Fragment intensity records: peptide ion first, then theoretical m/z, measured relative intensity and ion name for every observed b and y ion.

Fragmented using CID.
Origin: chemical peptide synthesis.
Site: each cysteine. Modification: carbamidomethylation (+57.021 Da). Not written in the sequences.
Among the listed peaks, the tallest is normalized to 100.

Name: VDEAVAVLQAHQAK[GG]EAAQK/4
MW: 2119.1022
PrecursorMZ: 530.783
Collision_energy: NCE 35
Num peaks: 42
215.103 14 b2
273.648 1 y5 2+
275.171 2 y2
329.845 1 y8 3+
344.145 3 b3
346.208 3 y3
394.717 4 y6 2+
415.182 8 b4
417.246 7 y4
430.235 3 y7 2+
441.897 8 y11 3+
479.592 29 y12 3+
494.265 5 y8 2+
512.615 25 y13 3+
514.251 13 b5
525.614 2 b14 3+
536.294 5 y14 3+
546.288 4 y5
562.794 8 y9 2+
567.301 3 b11 2+
568.629 3 b15 3+
569.316 29 y15 3+
585.288 16 b6
592.308 3 b16 3+
592.995 37 y16 3+
598.313 31 y10 2+
615.987 4 b17 3+
631.330 7 b12 2+
636.010 100 y17 3+
658.673 3 b18 3+
662.342 52 y11 2+
666.849 6 b13 2+
674.352 95 y18 3+
684.356 15 b7
718.884 69 y12 2+
768.418 18 y13 2+
797.440 2 b8
803.937 37 y14 2+
853.471 6 y15 2+
859.463 2 y7
887.958 1 b16 2+
888.989 9 y16 2+

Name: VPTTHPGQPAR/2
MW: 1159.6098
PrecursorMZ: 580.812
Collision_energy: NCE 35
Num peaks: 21
175.119 2 y1
298.176 1 b3
317.171 2 b6 2+
343.209 11 y3
381.704 8 y7 2+
399.224 3 b4
432.228 7 y8 2+
458.238 2 b9 2+
471.267 3 y4
482.752 19 y9 2+
528.289 10 y5
531.278 77 y10 2+
536.283 34 b5
625.342 100 y6
690.357 1 b7
762.401 22 y7
818.416 8 b8
863.448 8 y8
964.496 14 y9
986.505 2 b10
1061.549 2 y10

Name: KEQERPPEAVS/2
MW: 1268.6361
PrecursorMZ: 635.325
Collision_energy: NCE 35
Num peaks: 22
205.118 1 y2
258.145 5 b2
386.203 1 b3
433.230 2 b7 2+
442.727 4 y8 2+
497.751 27 b8 2+
502.251 4 y5
506.757 2 y9 2+
515.246 6 b4
533.270 25 b9 2+
571.278 10 y10 2+
582.804 100 b10 2+
599.304 36 y6
671.347 25 b5
755.405 11 y7
768.400 4 b6
865.453 1 b7
884.447 8 y8
994.495 8 b8
1012.506 16 y9
1065.532 4 b9
1141.548 23 y10

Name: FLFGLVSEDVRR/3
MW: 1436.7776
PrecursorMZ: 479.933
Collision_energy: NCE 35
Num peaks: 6
261.160 11 b2
408.228 1 b3
430.288 2 y3
515.786 8 y9 2+
589.320 100 y10 2+
645.862 5 y11 2+

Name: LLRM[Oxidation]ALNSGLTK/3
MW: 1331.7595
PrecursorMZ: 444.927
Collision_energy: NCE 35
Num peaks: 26
147.113 2 y1
227.175 8 b2
248.160 2 y2
253.153 2 y5 2+
301.178 20 b5 2+
310.174 5 y6 2+
357.720 52 b6 2+
361.245 2 y3
366.716 3 y7 2+
383.277 3 b3
402.235 5 y8 2+
414.742 11 b7 2+
418.266 26 y4
458.258 5 b8 2+
475.752 2 y9 2+
486.768 2 b9 2+
505.298 27 y5
530.312 7 b4
543.310 3 b10 2+
553.803 48 y10 2+
593.834 7 b11 2+
601.349 42 b5
610.345 19 y11 2+
619.341 100 y6
714.433 8 b6
732.425 5 y7

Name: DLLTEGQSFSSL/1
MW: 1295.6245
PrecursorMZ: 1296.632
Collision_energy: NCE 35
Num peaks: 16
443.250 3 b4
453.234 2 y4
540.266 5 y5
572.293 6 b5
629.314 6 b6
668.325 7 y6
725.346 38 y7
757.373 32 b7
844.405 50 b8
854.389 27 y8
955.437 100 y9
991.473 93 b9
1068.521 39 y10
1078.505 85 b10
1165.537 92 b11
1181.605 7 y11

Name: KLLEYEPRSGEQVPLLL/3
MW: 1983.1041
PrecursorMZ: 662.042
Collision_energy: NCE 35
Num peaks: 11
245.186 4 y2
324.192 4 b5 2+
455.323 26 y4
587.317 3 b10 2+
604.854 1 y11 2+
715.867 2 b12 2+
765.402 100 b13 2+
870.470 97 b15 2+
871.970 31 y15 2+
927.012 76 b16 2+
928.512 35 y16 2+

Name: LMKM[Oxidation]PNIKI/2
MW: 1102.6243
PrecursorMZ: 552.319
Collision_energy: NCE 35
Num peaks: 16
245.132 4 b2
260.197 9 y2
260.635 1 b4 2+
373.281 13 y3
422.725 5 b7 2+
430.257 32 y7 2+
486.772 100 b8 2+
487.324 36 y4
495.777 96 y8 2+
520.262 58 b4
584.377 17 y5
731.412 12 y6
844.442 13 b7
859.507 16 y7
972.537 3 b8
990.547 4 y8

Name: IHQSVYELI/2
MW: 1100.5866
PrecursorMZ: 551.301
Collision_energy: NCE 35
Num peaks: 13
233.624 2 b4 2+
245.186 9 y2
251.150 1 b2
374.229 4 y3
379.209 1 b3
429.211 13 b7 2+
485.753 100 b8 2+
494.759 8 y8 2+
537.292 9 y4
565.309 10 b5
728.373 9 b6
857.415 35 b7
970.499 22 b8

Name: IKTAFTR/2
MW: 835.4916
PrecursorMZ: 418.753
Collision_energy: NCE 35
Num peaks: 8
242.186 25 b2
281.173 1 b5 2+
343.234 4 b3
362.211 16 y6 2+
423.235 2 y3
494.272 13 y4
595.320 100 y5
723.415 2 y6

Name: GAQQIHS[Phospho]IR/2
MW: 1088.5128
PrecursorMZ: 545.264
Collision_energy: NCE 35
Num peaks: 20
175.119 47 y1
257.124 23 b3
288.203 68 y2
318.167 2 b6 2+
353.176 18 y5 2+
385.183 26 b4
401.666 13 b7 2+
417.205 17 y6 2+
455.201 75 y3
458.208 15 b8 2+
481.234 100 y7 2+
498.267 58 b5
516.753 65 y8 2+
592.260 61 y4
635.326 81 b6
705.344 54 y5
802.324 33 b7
833.403 14 y6
915.408 21 b8
961.461 6 y7

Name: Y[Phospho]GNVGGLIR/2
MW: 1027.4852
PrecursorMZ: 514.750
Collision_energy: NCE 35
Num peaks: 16
175.119 100 y1
229.658 1 y4 2+
288.203 90 y2
301.058 35 b2
364.724 2 y7 2+
393.235 1 y8 2+
401.287 24 y3
415.101 67 b3
458.309 67 y4
571.191 36 b5
614.398 67 y6
628.213 10 b6
728.441 12 y7
741.297 27 b7
785.463 4 y8
854.381 44 b8